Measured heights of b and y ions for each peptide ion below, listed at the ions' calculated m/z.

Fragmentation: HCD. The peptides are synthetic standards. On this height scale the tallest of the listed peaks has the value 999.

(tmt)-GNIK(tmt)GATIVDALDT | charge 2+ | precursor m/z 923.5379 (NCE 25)
* 235.092(10) y2
* 514.319(20) b3
* 550.845(60) b7++
* 607.387(170) b8++
* 633.309(10) y6
* 656.921(270) b9++
* 714.435(919) b10++
* 749.953(569) b11++
* 806.495(599) b12++
* 864.009(999) b13++
* 871.577(20) b4
* 999.635(10) b6
* 1213.767(20) b8
* 1312.835(10) b9

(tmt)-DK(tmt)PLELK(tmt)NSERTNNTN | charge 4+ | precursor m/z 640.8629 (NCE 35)
* 133.061(414) y1
* 234.108(171) y2
* 345.197(999) b1
* 351.731(757) b2++
* 400.258(86) b3++
* 456.800(185) b4++
* 504.664(328) b7+++
* 521.321(628) b5++
* 542.678(171) b8+++
* 571.689(86) b9+++
* 577.863(228) b6++
* 614.703(485) b10+++
* 666.737(114) b11+++
* 700.419(71) b12+++
* 702.455(71) b2
* 703.863(100) y10++
* 719.343(86) y6
* 738.433(143) b13+++
* 739.418(342) y15+++
* 760.405(200) y11++
* 776.448(128) b14+++
* 810.130(100) b15+++
* 929.995(328) y14++
* 935.418(86) y8
* 1041.635(86) b5
* 1049.461(128) y9

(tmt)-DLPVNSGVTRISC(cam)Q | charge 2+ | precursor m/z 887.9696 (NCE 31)
* 147.076(40) y1
* 307.107(70) y2
* 345.197(999) b1
* 394.139(50) y3
* 458.281(799) b2
* 507.223(20) y4
* 555.334(60) b3
* 634.862(100) b10++
* 654.402(110) b4
* 659.333(30) y12++
* 663.324(20) y5
* 691.404(30) b11++
* 715.875(20) y13++
* 734.920(30) b12++
* 764.372(30) y6
* 768.445(80) b5
* 814.935(90) b13++
* 855.477(40) b6
* 863.440(20) y7
* 912.499(40) b7
* 920.462(60) y8
* 1007.494(60) y9
* 1011.567(60) b8
* 1112.615(20) b9
* 1121.537(90) y10
* 1220.605(30) y11
* 1317.658(380) y12
* 1430.742(140) y13

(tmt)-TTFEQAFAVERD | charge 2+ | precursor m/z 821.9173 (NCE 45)
* 134.045(50) y1
* 290.146(999) y2
* 331.218(669) b1
* 419.188(140) y3
* 432.266(699) b2
* 518.257(170) y4
* 579.334(839) b3
* 589.294(200) y5
* 708.377(989) b4
* 736.362(130) y6
* 807.400(130) y7
* 836.435(889) b5
* 907.472(739) b6
* 935.458(180) y8
* 1054.541(150) b7
* 1064.501(70) y9
* 1125.578(60) b8
* 1211.569(80) y10
* 1312.617(40) y11

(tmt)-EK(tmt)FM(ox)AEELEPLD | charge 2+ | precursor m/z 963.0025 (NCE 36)
* 247.129(342) y2
* 344.182(762) y3
* 359.213(79) b1
* 473.224(26) y4
* 605.831(263) b6++
* 670.352(999) b7++
* 716.471(118) b2
* 726.894(447) b8++
* 783.900(13) y11++
* 791.415(473) b9++
* 839.942(79) b10++
* 863.539(105) b3
* 1010.575(26) b4
* 1081.612(13) b5
* 1210.654(39) b6
* 1339.697(105) b7
* 1452.781(53) b8
* 1581.823(66) b9

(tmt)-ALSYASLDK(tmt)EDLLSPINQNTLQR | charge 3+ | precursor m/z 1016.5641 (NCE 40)
* 175.119(450) y1
* 301.207(999) b1
* 303.178(70) y2
* 414.291(629) b2
* 416.262(90) y3
* 501.323(609) b3
* 517.309(110) y4
* 631.352(100) y5
* 664.387(360) b4
* 704.416(40) b9++
* 735.424(390) b5
* 759.411(120) y6
* 768.937(70) b10++
* 822.456(260) b6
* 826.451(889) b11++
* 873.454(200) y7
* 882.993(190) b12++
* 935.540(90) b7
* 939.535(160) b13++
* 983.051(130) b14++
* 986.538(70) y8
* 999.563(140) y15++
* 1031.577(30) b15++
* 1050.567(420) b8
* 1083.591(500) y9
* 1170.623(430) y10
* 1192.653(20) y19++
* 1283.707(230) y11
* 1396.791(500) y12
* 1511.818(120) y13
* 1640.860(50) y14
* 1651.894(40) b11

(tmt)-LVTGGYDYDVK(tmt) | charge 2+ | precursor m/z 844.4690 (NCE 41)
* 343.254(999) b1
* 376.276(430) y1
* 442.323(390) b2
* 475.344(569) y2
* 543.370(150) b3
* 590.371(100) y3
* 600.392(100) b4
* 657.413(140) b5
* 753.434(150) y4
* 820.477(30) b6
* 868.461(50) y5
* 935.504(190) b7
* 1031.525(10) y6
* 1088.546(10) y7
* 1098.567(20) b8
* 1145.568(30) y8
* 1213.594(110) b9
* 1246.615(30) y9
* 1345.684(20) y10

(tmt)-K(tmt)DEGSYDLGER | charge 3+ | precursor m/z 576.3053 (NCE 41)
* 175.119(569) y1
* 294.218(40) b1++
* 304.162(30) y2
* 351.731(420) b2++
* 361.183(80) y3
* 416.252(100) b3++
* 444.763(70) b4++
* 474.267(999) y4
* 488.279(170) b5++
* 569.811(80) b6++
* 587.428(10) b1
* 589.294(60) y5
* 627.324(809) b7++
* 683.866(40) b8++
* 702.455(20) b2
* 712.377(60) b9++
* 752.357(30) y6
* 776.898(70) b10++
* 839.389(20) y7
* 896.411(90) y8
* 975.551(10) b5
* 1025.453(120) y9
* 1140.480(50) y10
* 1253.641(20) b7